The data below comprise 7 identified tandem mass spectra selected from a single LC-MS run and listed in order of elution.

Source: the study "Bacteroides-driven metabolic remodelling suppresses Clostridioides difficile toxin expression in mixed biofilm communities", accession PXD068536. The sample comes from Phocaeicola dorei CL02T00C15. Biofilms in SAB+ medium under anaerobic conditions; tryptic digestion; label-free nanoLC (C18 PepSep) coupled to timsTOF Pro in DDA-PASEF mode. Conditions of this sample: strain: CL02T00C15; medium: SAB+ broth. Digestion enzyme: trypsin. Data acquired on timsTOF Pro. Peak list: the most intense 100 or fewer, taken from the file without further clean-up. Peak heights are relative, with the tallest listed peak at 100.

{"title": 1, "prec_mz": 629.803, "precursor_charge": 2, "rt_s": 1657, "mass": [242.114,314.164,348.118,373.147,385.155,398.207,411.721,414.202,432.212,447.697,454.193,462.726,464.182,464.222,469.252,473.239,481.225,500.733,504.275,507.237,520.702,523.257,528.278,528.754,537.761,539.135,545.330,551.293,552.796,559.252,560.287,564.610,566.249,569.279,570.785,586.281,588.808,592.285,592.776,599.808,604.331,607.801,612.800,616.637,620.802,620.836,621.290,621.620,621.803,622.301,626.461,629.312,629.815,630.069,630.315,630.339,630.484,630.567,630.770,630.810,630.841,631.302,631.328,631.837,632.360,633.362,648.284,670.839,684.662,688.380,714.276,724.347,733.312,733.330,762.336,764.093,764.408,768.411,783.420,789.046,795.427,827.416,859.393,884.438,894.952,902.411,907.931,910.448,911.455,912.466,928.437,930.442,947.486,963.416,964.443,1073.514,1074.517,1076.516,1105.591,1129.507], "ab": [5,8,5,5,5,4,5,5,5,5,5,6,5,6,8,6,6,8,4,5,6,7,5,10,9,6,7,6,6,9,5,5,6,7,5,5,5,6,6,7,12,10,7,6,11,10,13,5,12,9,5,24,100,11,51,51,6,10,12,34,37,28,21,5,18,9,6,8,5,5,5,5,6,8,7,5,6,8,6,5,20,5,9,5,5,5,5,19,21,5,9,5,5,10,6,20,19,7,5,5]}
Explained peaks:
545.330  y5
632.360  y6 +S
795.427  y7 +Y
910.448  y8 +D
1073.514  y9 +Y
464.182  b4
714.276  b6 +YS
528.754  y9-NH3^2
592.285  y10-H2O^2
592.776  y10-NH3^2
620.802  parent-H2O^2
621.290  parent-NH3^2
633.362  y6+i
911.455  y8+i
912.466  y8+2i
1074.517  y9+i
First choice: GQYDYSTTPVK - confident

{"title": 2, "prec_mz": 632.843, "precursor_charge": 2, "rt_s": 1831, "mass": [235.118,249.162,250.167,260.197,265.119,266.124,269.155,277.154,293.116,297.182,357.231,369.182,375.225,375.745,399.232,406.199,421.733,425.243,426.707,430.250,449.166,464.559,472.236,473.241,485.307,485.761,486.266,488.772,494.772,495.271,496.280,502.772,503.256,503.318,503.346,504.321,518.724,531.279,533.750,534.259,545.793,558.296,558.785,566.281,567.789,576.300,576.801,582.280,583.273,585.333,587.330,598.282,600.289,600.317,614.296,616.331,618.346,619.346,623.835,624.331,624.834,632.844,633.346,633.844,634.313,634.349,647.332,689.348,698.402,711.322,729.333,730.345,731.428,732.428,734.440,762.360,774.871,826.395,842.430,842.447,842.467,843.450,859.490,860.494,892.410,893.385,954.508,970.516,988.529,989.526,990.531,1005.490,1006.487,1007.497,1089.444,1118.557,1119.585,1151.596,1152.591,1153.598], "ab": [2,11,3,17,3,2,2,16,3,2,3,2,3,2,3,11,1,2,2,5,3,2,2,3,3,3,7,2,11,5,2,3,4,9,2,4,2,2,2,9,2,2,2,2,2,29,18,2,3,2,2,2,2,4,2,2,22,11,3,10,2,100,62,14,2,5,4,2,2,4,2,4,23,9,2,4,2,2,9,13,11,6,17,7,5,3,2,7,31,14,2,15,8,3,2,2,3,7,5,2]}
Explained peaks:
260.197  y2 +LK
375.225  y3 +D
503.318  y4 +K
618.346  y5 +D
731.428  y6 +I
859.490  y7 +Q
430.250  y7^2
988.529  y8 +E
494.772  y8^2
1151.596  y9 +Y
576.300  y9^2
277.154  b2 +IY
406.199  b3 +E
534.259  b4 +Q
647.332  b5 +I
762.360  b6 +D
1005.490  b8 +KD
503.256  b8^2
1118.557  b9 +L
485.307  y4-H2O
842.467  y7-NH3
421.733  y7-NH3^2
970.516  y8-H2O
485.761  y8-H2O^2
486.266  y8-NH3^2
567.789  y9-NH3^2
249.162  a2
619.346  a5
623.835  parent-H2O^2
624.331  parent-NH3^2
632.844  parent^2
265.119  int(YE-CO)
293.116  int(YE)
250.167  a2+i
495.271  y8^2+i
504.321  y4+i
576.801  y9^2+i
624.834  parent-NH3^2+i
633.346  parent^2+i
633.844  parent^2+2i
634.349  parent^2+3i
732.428  y6+i
860.494  y7+i
989.526  y8+i
990.531  y8+2i
1006.487  b8+i
1007.497  b8+2i
1152.591  y9+i
1153.598  y9+2i
First choice: IYEQIDKDLK - confident

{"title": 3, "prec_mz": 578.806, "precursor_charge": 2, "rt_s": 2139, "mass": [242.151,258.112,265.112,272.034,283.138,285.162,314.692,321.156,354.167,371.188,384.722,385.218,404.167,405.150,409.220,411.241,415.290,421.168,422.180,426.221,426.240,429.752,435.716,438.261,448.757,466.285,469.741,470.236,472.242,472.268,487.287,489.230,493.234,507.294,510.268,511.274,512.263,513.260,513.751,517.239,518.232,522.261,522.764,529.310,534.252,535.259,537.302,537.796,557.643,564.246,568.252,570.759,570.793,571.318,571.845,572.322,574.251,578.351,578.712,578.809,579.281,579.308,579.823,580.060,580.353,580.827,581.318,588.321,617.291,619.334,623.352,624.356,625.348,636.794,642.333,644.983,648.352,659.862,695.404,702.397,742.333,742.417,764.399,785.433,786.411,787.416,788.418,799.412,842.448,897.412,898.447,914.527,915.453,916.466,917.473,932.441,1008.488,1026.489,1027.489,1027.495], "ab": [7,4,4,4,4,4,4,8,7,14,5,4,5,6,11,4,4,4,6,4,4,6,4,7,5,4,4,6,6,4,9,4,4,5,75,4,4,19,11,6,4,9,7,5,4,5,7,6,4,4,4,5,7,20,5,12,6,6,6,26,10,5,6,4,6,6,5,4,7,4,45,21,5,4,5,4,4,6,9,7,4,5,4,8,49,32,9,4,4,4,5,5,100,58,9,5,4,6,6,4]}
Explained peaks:
409.220  y3 +AYR
510.268  y4 +T
623.352  y5 +I
786.411  y6 +Y
915.453  y7 +E
522.261  y8^2 +Q
242.151  b2 +LQ
371.188  b3 +E
534.252  b4 +Y
321.156  y2-NH3
493.234  y4-NH3
898.447  y7-NH3
1026.489  y8-NH3
513.260  y8-H2O^2
513.751  y8-NH3^2
354.167  b3-NH3
517.239  b4-NH3
421.168  int(QEY)
511.274  y4+i
522.764  y8^2+i
624.356  y5+i
787.416  y6+i
788.418  y6+2i
1027.489  y8-NH3+i
1027.495  y8-NH3+i
First choice: LQEYITAYR - confident

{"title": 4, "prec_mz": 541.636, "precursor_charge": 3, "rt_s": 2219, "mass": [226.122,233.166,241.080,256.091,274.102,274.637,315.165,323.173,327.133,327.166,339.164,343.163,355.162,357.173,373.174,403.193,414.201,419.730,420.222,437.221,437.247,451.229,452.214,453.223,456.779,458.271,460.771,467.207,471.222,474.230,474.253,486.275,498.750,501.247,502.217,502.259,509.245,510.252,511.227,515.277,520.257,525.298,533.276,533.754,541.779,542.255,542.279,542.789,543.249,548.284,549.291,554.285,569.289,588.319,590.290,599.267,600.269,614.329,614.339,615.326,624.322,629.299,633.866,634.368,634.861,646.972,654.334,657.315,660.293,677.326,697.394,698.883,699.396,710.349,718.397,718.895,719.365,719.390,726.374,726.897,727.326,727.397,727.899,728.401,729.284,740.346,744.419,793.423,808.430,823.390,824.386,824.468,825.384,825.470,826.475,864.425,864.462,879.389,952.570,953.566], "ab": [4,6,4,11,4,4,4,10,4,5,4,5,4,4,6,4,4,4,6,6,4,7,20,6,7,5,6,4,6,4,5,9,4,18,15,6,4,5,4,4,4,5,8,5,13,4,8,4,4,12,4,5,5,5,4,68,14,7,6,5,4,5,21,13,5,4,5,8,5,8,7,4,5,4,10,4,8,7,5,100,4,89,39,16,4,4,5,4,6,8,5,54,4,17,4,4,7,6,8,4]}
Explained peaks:
501.247  y3 +YYR
614.329  y4 +L
824.468  y6 +PL
952.570  y7 +K
633.866  y10^2 +SVQ
726.897  y12^2 +GE
357.173  b4
339.164  b4-H2O
256.091  int(GES-H2O)
274.102  int(GES)
315.165  int(SVQ)
373.174  int(VGES)
634.368  y10^2+i
727.397  y12^2+i
727.899  y12^2+2i
728.401  y12^2+3i
825.470  y6+i
826.475  y6+2i
953.566  y7+i
First choice: AVGESVQKPLLYYR - confident

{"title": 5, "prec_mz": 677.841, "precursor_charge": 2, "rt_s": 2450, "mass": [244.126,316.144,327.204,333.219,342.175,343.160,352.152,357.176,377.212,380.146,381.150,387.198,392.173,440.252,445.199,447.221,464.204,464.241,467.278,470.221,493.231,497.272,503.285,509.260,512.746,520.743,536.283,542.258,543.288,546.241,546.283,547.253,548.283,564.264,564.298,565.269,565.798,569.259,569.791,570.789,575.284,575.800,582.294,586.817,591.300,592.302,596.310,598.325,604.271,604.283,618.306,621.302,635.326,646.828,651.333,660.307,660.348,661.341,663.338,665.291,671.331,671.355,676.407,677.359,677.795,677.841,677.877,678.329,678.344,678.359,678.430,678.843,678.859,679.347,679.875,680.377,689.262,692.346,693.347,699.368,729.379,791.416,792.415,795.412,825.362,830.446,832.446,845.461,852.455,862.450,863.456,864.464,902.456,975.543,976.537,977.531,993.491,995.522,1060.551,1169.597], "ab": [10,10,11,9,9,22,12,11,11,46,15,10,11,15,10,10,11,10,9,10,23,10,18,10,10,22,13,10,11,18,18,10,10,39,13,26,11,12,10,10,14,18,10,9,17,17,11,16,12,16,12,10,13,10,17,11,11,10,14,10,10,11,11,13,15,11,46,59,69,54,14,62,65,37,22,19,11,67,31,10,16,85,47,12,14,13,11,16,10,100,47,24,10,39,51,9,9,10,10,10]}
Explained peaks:
591.300  y5
692.346  y6 +T
791.416  y7 +V
862.450  y8 +A
975.543  y9 +L
380.146  b3 +TDY
493.231  b4 +L
564.264  b5 +A
663.338  b6 +V
618.306  y11-H2O^2
352.152  a3
677.841  parent^2
381.150  b3+i
565.269  b5+i
693.347  y6+i
792.415  y7+i
863.456  y8+i
864.464  y8+2i
First choice: TDYLAVTSEDLK - fairly confident

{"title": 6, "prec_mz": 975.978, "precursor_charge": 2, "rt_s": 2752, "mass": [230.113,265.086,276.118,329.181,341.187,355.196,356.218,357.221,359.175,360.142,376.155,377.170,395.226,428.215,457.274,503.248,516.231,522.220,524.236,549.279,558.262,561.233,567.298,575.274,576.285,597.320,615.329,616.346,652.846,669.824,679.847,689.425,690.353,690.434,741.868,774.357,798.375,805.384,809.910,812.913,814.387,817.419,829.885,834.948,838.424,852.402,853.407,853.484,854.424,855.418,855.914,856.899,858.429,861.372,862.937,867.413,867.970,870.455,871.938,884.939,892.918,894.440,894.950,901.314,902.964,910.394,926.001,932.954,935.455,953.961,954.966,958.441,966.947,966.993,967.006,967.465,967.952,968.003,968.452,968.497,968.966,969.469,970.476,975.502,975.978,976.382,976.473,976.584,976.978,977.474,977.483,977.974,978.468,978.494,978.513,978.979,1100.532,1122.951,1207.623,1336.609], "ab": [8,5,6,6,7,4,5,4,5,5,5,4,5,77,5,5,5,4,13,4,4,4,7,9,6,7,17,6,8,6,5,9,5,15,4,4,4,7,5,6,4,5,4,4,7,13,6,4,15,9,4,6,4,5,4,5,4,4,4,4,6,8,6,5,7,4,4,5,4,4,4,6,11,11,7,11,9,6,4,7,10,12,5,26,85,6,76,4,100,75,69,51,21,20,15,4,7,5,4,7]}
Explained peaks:
276.118  y2 +QE
377.170  y3 +T
524.236  y4 +F
958.441  y8
1336.609  y12
798.375  y15^2 +TGT
356.218  b3 +LEI
457.274  b4 +T
615.329  b6 +GT
1207.623  b12
838.424  b16^2
360.142  y3-NH3
597.320  b6-H2O
967.465  parent-NH3^2
975.978  parent^2
976.473  parent^2+i
976.978  parent^2+2i
977.474  parent^2+3i
977.483  parent^2+3i
First choice: LEITGTPSGHLTGYFTQE - fairly confident

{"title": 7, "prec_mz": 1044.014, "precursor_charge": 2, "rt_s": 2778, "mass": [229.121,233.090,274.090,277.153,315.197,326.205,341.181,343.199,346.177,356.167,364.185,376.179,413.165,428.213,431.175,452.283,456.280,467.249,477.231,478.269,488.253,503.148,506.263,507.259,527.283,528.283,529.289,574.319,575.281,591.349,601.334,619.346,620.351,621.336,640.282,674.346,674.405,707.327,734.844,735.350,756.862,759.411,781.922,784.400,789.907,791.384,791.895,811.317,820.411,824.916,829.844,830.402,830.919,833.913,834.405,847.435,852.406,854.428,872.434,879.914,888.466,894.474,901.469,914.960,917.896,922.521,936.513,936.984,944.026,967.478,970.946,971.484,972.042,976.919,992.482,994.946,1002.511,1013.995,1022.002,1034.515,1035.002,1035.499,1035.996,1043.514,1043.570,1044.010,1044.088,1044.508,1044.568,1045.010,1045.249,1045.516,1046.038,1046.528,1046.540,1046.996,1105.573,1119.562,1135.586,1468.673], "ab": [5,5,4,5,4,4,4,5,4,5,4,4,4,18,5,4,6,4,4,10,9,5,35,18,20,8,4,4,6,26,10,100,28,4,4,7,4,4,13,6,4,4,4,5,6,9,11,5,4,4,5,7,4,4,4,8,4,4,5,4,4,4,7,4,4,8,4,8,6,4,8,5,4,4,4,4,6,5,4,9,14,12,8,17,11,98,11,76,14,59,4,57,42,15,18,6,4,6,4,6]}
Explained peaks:
376.179  y4
477.231  y5 +T
1468.673  y15
734.844  y15^2
791.384  y16^2 +I
277.153  b2 +LY
364.185  b3 +S
506.263  b5 +AA
619.346  b6 +I
847.435  b8 +PM
346.177  b3-H2O
488.253  b5-H2O
601.334  b6-H2O
478.269  a5
591.349  a6
1035.002  parent-H2O^2
1044.010  parent^2
343.199  int(SAAI)
620.351  b6+i
735.350  y15^2+i
1035.499  parent-H2O^2+i
1035.996  parent-H2O^2+2i
1044.508  parent^2+i
1045.010  parent^2+2i
1045.516  parent^2+3i
First choice: LYSAAIPMGLSQYGSATDGGK - fairly confident